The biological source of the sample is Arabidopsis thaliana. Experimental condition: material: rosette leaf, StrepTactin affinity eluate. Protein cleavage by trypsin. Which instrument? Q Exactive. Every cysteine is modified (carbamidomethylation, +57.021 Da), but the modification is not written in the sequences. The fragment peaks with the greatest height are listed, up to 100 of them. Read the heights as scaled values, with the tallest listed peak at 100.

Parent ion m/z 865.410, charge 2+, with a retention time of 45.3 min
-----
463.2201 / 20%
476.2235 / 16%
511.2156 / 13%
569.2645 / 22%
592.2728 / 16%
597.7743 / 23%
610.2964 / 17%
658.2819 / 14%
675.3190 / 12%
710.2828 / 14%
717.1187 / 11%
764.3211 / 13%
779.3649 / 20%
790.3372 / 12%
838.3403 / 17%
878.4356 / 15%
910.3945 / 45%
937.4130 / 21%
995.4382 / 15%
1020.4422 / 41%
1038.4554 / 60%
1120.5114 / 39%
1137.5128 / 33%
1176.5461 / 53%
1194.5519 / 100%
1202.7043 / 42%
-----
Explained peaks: 1120.5114 (y(11)), 463.2201 (b(4)), 610.2964 (b(5)), 910.3945 (b(8)), 1038.4554 (b(9)), 1137.5128 (b(10)), 1194.5519 (b(11)), 592.2728 (b(5)-H2O), 764.3211 (b(7)-NH3), 1020.4422 (b(9)-H2O), 1176.5461 (b(11)-H2O)
Best candidate: TVFDFGNEQVGFAEAV - 0.90
Calculated monoisotopic mass: 1728.7995 Da
Explained intensity: 62%
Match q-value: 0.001
Precursor neutral mass: 1728.805 Da
Peptide ends: one end was not made by the enzyme